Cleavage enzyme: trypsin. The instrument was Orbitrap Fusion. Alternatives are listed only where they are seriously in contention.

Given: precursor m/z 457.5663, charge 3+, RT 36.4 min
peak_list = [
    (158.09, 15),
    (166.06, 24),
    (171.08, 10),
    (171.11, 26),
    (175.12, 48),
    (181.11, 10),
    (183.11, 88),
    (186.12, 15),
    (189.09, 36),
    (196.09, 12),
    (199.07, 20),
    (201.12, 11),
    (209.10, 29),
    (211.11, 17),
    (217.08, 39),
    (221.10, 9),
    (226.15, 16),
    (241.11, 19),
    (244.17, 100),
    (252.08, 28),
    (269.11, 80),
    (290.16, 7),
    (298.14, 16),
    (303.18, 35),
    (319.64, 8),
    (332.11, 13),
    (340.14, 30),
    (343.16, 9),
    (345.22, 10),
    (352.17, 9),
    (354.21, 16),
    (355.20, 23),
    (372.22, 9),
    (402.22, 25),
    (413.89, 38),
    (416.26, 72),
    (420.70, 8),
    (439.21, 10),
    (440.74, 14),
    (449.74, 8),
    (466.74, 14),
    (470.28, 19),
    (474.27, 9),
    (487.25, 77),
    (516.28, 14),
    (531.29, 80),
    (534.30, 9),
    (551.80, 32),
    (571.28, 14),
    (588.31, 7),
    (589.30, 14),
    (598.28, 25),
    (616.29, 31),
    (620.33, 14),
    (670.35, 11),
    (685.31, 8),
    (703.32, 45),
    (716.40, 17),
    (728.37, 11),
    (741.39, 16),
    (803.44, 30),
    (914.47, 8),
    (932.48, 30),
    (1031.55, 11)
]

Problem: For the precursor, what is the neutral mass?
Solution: With 1.00728 as the proton mass, (m/z − 1.00728) × 3 = 1369.677 Da.

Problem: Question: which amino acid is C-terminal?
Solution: Arginine, i.e. R.

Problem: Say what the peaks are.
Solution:
* 158.09 = y1-NH3
* 175.12 = y1
* 211.11 = b4-H2O 2+
* 241.11 = a2
* 269.11 = b2
* 303.18 = y3
* 340.14 = b3
* 402.22 = y8 2+
* 413.89 = y12 3+
* 416.26 = y4
* 420.70 = b8 2+
* 439.21 = b4
* 466.74 = y9 2+
* 516.28 = y10 2+
* 531.29 = y5
* 551.80 = y11 2+
* 620.33 = y12 2+
* 716.40 = y7
* 803.44 = y8
* 914.47 = y9-H2O
* 932.48 = y9
* 1031.55 = y10

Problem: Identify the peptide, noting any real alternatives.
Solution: MHAVESGKDLGAR
Match probability: 99%